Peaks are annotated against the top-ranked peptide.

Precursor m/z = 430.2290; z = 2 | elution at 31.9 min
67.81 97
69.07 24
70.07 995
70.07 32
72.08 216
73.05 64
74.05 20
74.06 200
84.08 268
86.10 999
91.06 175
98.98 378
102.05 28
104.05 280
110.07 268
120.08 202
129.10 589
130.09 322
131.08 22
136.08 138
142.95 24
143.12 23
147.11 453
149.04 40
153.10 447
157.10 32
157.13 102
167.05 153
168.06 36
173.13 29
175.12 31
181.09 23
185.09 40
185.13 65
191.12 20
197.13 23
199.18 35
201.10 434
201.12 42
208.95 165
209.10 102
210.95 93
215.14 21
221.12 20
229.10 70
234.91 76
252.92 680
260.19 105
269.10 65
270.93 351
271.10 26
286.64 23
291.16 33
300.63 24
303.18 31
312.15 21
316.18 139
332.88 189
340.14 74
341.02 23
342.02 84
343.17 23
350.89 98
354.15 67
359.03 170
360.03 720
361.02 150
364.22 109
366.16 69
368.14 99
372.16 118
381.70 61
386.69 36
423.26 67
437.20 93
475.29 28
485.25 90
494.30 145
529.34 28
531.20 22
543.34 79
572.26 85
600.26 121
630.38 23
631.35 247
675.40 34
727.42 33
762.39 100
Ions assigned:
147.11  y1 +K
260.19  y2 +I
423.26  y3 +Y
494.30  y4 +A
631.35  y5 +H
316.18  y5++
762.39  y6 +M
381.70  y6++
229.10  b2 +PM
366.16  b3 +H
437.20  b4 +A
600.26  b5 +Y
300.63  b5++
129.10  y1-H2O
130.09  y1-NH3
201.10  a2
572.26  a5
209.10  internal HA
269.10  internal MH
340.14  internal MHA
372.16  internal HAY
485.25  internal HAYI
70.07  P immonium
84.08  K-NH3 immonium
86.10  L/I immonium
104.05  M immonium
110.07  H immonium
136.08  Y immonium
Peptide matches:
- PMHAYIK 99%
Mods: none
Formula: C40H62N10O9S
Theoretical neutral mass: 858.4422 Da
Precursor error: +1.5 ppm
Explained intensity: 51%
Cleavages seen: 6 of 6
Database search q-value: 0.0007
Source protein: rRNA biogenesis protein RRP5 (RRP5, Q05022)
Residues: 796-802
Organism: Saccharomyces cerevisiae
Neutral mass: 858.443 Da
Termini: one end was not made by the enzyme
Order taken from the database: none

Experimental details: organism=Saccharomyces cerevisiae. Sample details: strain: BY4741; material: cells; genotype: NAT3-protein A tagged; treatment: bait Nat3p (NatB); extract: IgG affinity purification of translating ribosomes (sel-TRAP). The protease here was trypsin. The instrument in this experiment was Q Exactive; ions were fragmented by HCD.